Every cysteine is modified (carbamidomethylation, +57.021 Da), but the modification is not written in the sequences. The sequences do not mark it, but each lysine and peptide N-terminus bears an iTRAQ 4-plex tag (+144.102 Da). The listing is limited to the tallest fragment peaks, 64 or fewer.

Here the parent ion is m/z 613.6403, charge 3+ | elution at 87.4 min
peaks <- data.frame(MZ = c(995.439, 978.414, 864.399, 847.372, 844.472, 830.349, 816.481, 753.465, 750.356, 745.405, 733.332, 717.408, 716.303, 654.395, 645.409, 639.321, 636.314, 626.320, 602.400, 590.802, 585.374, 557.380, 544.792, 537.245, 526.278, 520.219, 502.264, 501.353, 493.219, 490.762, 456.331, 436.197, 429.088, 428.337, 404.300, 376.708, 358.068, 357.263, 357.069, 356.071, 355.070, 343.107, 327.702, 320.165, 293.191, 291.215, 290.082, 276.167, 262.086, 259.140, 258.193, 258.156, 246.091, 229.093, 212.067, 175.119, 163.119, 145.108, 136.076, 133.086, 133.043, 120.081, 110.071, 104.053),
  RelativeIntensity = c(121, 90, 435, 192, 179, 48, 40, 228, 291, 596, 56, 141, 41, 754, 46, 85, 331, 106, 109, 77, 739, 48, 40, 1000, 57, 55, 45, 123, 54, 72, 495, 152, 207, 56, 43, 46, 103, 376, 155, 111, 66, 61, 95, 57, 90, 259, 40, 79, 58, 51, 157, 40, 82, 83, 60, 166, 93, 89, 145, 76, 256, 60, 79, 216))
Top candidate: LVVECVMNNVTCTR
Estimated confidence: 99%
Modified residues: only the fixed ones
Theoretical neutral mass: 1837.8970 Da
Bonds covered: 13 of 13
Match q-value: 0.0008
From protein: Fatty acid-binding protein 5 (FABP5, Q01469)
Taxon: Homo sapiens
Fragment assignments: 104.053 = immonium M | 133.043 = immonium C(cam) | 145.108 = intact tag | 175.119 = y1 | 229.093 = internal NN | 246.091 = internal MN | 258.156 = y2-H2O | 258.193 = b1 | 259.140 = y2-NH3 | 262.086 = internal TC | 276.167 = y2 | 290.082 = internal EC | 357.263 = b2 | 428.337 = a3 | 436.197 = y3 | 456.331 = b3 | 520.219 = y4-NH3 | 537.245 = y4 | 557.380 = a4 | 585.374 = b4 | 636.314 = y5 | 717.408 = a5 | 733.332 = y6-NH3 | 745.405 = b5 | 750.356 = y6 | 816.481 = a6 | 844.472 = b6 | 847.372 = y7-NH3 | 864.399 = y7 | 978.414 = y8-NH3 | 995.439 = y8

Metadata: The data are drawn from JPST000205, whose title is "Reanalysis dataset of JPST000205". The biological material was derived from Homo sapiens. Enzyme: trypsin. For these measurements the instrument was LTQ Orbitrap Velos.